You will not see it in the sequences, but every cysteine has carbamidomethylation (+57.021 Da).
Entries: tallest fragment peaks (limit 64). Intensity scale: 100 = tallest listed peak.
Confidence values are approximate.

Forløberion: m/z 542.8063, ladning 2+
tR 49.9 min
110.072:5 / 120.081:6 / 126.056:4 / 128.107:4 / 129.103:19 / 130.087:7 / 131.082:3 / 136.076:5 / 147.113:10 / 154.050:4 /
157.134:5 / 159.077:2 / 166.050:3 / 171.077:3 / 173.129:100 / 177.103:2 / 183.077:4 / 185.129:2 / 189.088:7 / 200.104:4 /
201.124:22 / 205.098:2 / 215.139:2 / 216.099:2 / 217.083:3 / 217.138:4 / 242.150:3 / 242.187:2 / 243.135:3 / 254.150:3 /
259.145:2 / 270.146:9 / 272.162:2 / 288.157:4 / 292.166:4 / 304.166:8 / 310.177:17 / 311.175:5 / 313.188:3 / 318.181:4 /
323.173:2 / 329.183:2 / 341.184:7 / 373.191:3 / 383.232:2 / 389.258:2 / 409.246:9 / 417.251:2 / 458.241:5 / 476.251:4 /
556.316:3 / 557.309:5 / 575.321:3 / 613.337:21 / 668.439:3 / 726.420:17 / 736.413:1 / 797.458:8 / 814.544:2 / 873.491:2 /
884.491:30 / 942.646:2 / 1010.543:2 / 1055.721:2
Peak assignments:
173.129,a2
884.491,y8
201.124,b2
613.337,y5
129.103,y1-H2O
726.420,y6
310.177,y2
147.113,y1
270.146,b3-H2O
409.246,y3
304.166,int(GFV)
797.458,y7
130.087,y1-NH3
341.184,b4-H2O
120.081,Imm-F
157.134,int(AL-CO)
136.076,Imm-Y
318.181,int(LGF)
288.157,b3
292.166,y2-H2O
131.082,int(SA-CO)
254.150,int(LSA-H2O)
242.150,int(ALG)
556.316,y4
185.129,int(AL)
205.098,int(GF)
159.077,int(SA)
177.103,int(GF-CO)
272.162,int(LSA)
417.251,int(LGFV)
329.183,int(SALG)
Top hit: SLSALGFVYK
Chance of being right: 0.99
Modifications: none; Molecular formula: C52H81N11O14; Theoretical neutral mass: 1083.5964 Da; Matched intensity: 77%; Cleavages seen: 8 of 9; Protein match: Interferon-induced protein with tetratricopeptide repeats 5 (IFIT5, Q13325); Species: Homo sapiens; Observed mass: 1083.598 Da; Residues the ladder does not order: S1-L2

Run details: The sample originates from Homo sapiens. Fragmentation type: HCD.